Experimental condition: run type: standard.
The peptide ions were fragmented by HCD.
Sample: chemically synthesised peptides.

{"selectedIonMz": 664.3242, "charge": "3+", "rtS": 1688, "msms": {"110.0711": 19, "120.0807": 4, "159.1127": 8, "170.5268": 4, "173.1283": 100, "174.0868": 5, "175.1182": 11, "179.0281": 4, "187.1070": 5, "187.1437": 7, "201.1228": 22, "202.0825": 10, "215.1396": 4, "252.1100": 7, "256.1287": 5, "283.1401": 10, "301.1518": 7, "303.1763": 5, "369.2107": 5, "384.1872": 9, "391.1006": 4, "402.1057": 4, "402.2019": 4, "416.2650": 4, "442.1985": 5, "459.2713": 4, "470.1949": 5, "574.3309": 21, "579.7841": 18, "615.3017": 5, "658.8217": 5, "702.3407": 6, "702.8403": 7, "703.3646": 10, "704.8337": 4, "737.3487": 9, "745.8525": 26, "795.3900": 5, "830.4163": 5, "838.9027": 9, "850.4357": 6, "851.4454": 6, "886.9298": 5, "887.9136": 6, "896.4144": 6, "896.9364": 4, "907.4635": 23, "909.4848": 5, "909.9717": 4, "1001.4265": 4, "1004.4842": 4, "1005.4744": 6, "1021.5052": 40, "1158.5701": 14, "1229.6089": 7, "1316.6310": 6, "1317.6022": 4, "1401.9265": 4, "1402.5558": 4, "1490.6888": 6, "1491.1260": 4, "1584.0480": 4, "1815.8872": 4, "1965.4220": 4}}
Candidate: SLNSVSSSAHNGFEGTIQR (prob. 99%)
Chemical formula: C82H131N27O31
Calculated mass: 1989.9504 Da
Mass error: +0.2 ppm
Share of listed intensity explained: 81%
Observed mass: 1989.951 Da
Order not shown by the fragments: S1-L2, G15-T16
Assigned peaks: 110.0711 = immonium H | 120.0807 = immonium F | 159.1127 = int. SV-CO | 173.1283 = a2 | 174.0868 = int. NS-CO | 175.1182 = y1 | 187.1070 = int. SV | 187.1437 = int. TI-CO | 201.1228 = b2 | 202.0825 = int. NS | 215.1396 = int. TI | 252.1100 = int. HN | 283.1401 = int. NSV-H2O | 301.1518 = int. NSV | 303.1763 = y2 | 384.1872 = b4-H2O | 402.2019 = b4 | 416.2650 = y3 | 574.3309 = y5 | 579.7841 = y10++ | 615.3017 = y11++ | 658.8217 = y12++ | 702.3407 = y13++ | 702.8403 = y13++ iso1 | 703.3646 = y6 | 737.3487 = y14-NH3++ | 745.8525 = y14++ | 795.3900 = y15++ | 838.9027 = y16++ | 850.4357 = y7 | 851.4454 = y7 iso1 | 886.9298 = y17-H2O++ | 907.4635 = y8 | 1004.4842 = y9-NH3 | 1021.5052 = y9 | 1158.5701 = y10 | 1229.6089 = y11 | 1316.6310 = y12 | 1490.6888 = y14